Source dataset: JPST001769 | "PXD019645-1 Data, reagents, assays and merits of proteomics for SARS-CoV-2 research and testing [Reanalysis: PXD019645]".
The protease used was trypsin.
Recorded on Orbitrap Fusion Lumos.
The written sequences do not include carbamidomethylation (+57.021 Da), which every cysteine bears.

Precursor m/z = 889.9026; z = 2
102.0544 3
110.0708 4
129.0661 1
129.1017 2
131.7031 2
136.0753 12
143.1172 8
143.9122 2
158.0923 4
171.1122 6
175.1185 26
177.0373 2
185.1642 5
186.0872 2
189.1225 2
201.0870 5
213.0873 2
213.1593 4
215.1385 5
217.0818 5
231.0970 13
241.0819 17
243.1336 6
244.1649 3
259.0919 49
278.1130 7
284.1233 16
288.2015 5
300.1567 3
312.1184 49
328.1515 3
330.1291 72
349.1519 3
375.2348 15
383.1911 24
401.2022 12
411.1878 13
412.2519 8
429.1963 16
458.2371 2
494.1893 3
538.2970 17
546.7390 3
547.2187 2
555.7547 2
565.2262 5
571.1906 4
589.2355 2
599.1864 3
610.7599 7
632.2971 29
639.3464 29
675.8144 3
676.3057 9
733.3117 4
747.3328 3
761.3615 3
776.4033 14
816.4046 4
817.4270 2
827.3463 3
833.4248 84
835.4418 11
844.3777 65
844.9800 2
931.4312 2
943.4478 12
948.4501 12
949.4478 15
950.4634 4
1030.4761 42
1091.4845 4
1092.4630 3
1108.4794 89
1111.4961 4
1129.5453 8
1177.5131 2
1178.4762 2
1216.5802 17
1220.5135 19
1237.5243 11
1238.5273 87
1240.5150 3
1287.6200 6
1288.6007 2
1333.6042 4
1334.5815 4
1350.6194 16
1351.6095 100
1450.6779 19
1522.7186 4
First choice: EEAVLECDGHTYSLR (confidence 99%)
Elemental formula: C74H115N21O28S; Intensity explained: 51%; Backbone bonds with an ion: 13 of 14; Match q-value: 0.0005; Observed mass: 1777.791 Da
Fragment annotation:
* 175.1185 = y_1
* 288.2015 = y_2
* 375.2348 = y_3
* 538.2970 = y_4
* 639.3464 = y_5
* 776.4033 = y_6
* 833.4248 = y_7
* 948.4501 = y_8
* 1108.4794 = y_9
* 1237.5243 = y_10
* 1350.6194 = y_11
* 675.8144 = y_11²⁺
* 259.0919 = b_2
* 330.1291 = b_3
* 429.1963 = b_4
* 158.0923 = y_1-NH3
* 816.4046 = y_7-NH3
* 931.4312 = y_8-NH3
* 241.0819 = b_2-H2O
* 312.1184 = b_3-H2O
* 411.1878 = b_4-H2O
* 102.0544 = a_1
* 231.0970 = a_2
* 401.2022 = a_4
* 143.1172 = int AV-CO
* 171.1122 = int AV
* 185.1642 = int VL-CO
* 201.0870 = int EA
* 213.1593 = int VL
* 215.1385 = int LE-CO
* 243.1336 = int LE
* 300.1567 = int EAV
* 110.0708 = H immonium
* 136.0753 = Y immonium